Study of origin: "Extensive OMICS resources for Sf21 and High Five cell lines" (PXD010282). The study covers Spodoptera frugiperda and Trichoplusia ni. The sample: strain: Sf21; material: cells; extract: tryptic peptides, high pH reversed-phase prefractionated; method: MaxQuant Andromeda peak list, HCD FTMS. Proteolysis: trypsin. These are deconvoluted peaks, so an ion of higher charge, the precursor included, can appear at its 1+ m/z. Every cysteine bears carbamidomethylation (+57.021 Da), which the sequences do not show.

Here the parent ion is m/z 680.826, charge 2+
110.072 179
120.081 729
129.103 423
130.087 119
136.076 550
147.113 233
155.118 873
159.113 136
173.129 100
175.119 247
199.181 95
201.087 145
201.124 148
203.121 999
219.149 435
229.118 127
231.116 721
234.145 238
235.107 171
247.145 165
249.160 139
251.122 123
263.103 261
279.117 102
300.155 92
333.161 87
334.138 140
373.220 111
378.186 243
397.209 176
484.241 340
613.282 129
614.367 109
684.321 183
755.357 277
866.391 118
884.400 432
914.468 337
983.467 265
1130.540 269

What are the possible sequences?
VMFVEAAESYSK 0.99

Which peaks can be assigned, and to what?
120.081 Imm-F | 129.103 y1-H2O | 130.087 y1-NH3 | 136.076 Imm-Y | 147.113 y1 | 201.087 int. EA | 201.124 int. VE-CO | 203.121 a2 | 219.149 int. FV-CO | 229.118 int. VE | 231.116 b2 | 234.145 y2 | 247.145 int. FV | 251.122 int. MF-CO | 279.117 int. MF | 300.155 int. VEA | 378.186 b3 | 397.209 y3 | 484.241 y4 | 613.282 y5 | 684.321 y6 | 755.357 y7 | 866.391 y8-H2O | 884.400 y8 | 983.467 y9 | 1130.540 y10

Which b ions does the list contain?
b2 and b3.

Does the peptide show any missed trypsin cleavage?
There are none.

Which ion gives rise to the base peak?
m/z 203.121 is labelled a2, which refers to the first 2 residues (VM), charge 1+, minus CO.